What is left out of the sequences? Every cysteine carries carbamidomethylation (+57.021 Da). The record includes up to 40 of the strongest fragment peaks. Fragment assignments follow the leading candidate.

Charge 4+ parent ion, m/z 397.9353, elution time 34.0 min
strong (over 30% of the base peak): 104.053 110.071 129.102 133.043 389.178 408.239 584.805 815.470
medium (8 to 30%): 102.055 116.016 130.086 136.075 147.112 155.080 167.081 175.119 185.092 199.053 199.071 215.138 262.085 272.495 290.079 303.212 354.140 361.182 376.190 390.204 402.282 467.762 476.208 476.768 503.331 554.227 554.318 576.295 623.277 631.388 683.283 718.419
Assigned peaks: 147.112 [y1 +K]; 303.212 [y2 +R]; 402.282 [y3 +V]; 503.331 [y4 +T]; 631.388 [y5 +Q]; 718.419 [y6 +S]; 815.470 [y7 +P]; 408.239 [y7++]; 272.495 [y7+++]; 476.768 [y8++ +H]; 584.805 [y10++ +SE]; 390.204 [y10+++]; 290.079 [b2 +CE]; 129.102 [y1-H2O]; 130.086 [y1-NH3]; 467.762 [y8-H2O++]; 576.295 [y10-NH3++]; 133.043 [a1]; 262.085 [a2]; 167.081 [int(PS-H2O)]; 185.092 [int(PS)]; 354.140 [int(SEH)]; 102.055 [imm. E]; 104.053 [imm. M]; 110.071 [imm. H]
Top candidate: CEMSEHPSQTVRK [very strong]
Mods: only the fixed ones; Formula: C63H105N21O23S2; Monoisotopic mass: 1587.7134 Da; Share of listed intensity explained: 69%; Bonds covered: 10 of 12; Protein match: Leucine-rich repeat flightless-interacting protein 1 (LRRFIP1, Q32MZ4); Protein positions: 750-762; Taxon: Homo sapiens; Observed mass: 1587.712 Da

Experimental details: The biological source of the sample is Homo sapiens. Conditions of this sample: material: primary fallopian tube epithelial cells. Digestion enzyme: trypsin. Frag. method: HCD.